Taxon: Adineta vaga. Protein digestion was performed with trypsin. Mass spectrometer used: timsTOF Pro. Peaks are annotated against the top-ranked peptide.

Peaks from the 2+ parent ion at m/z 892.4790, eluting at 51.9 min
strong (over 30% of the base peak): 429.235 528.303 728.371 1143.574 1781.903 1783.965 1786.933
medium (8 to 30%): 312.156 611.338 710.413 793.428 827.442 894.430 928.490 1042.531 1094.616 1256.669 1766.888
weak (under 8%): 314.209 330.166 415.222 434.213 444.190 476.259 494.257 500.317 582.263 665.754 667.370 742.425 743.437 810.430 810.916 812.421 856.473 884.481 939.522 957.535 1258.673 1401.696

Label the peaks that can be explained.
y(4) (494.257), y(6) (728.371), y(7) (827.442), y(8) (928.490), y(9) (1042.531), y(10) (1143.574), y(11) (1256.669), b(3) (330.166), b(4) (429.235), b(5) (528.303), b(7) (742.425), b(8) (856.473), b(9) (957.535), y(4)-H2O (476.259), y(7)-NH3 (810.430), b(3)-H2O (312.156), b(9)-H2O (939.522), b(15)-NH3++ (810.916), prec (1783.965), VIT internal (314.209), SEVV internal (415.222), PHEFA internal (582.263)

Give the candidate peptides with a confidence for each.
#1 ISEVVITNTVPHEFAK: 99%

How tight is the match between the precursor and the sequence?
A theoretical m/z of 892.4831 puts the error at -4.6 ppm.

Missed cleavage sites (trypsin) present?
Missed sites: 0.

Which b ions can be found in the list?
b3, b4, b5, b7, b8 and b9.

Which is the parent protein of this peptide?
Ribose-phosphate pyrophosphokinase N-terminal domain-containing protein (EDS130_LOCUS23291, A0A814TS86, Adineta ricciae), residues 355 to 370 (other genes whose proteins hold it: 5).